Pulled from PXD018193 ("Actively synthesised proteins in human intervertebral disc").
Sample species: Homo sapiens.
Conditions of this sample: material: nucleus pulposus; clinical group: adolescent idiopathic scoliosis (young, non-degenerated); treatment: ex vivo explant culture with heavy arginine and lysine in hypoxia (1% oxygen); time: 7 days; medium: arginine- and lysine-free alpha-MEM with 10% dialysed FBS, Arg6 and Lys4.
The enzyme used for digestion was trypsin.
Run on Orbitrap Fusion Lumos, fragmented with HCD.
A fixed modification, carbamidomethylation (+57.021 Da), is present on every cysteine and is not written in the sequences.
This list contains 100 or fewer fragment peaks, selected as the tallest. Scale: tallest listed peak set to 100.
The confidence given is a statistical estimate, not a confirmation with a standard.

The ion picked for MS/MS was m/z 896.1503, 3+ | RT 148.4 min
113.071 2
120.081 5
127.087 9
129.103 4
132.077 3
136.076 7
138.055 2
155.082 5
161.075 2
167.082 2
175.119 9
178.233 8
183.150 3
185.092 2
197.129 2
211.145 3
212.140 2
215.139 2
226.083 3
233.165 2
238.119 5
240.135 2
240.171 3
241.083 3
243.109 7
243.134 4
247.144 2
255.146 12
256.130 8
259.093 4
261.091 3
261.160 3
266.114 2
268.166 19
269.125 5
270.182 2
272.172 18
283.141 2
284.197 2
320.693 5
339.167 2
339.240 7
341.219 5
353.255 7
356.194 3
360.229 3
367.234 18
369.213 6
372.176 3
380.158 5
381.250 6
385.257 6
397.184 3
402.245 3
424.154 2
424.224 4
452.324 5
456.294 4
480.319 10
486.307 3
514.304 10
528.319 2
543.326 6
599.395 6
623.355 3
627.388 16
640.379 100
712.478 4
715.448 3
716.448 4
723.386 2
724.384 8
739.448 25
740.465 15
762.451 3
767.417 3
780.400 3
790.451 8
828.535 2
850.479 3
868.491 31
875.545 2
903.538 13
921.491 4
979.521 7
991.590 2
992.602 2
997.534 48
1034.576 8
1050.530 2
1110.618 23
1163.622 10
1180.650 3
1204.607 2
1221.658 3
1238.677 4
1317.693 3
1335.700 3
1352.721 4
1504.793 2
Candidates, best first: no confident match
Neutral mass: 2685.429 Da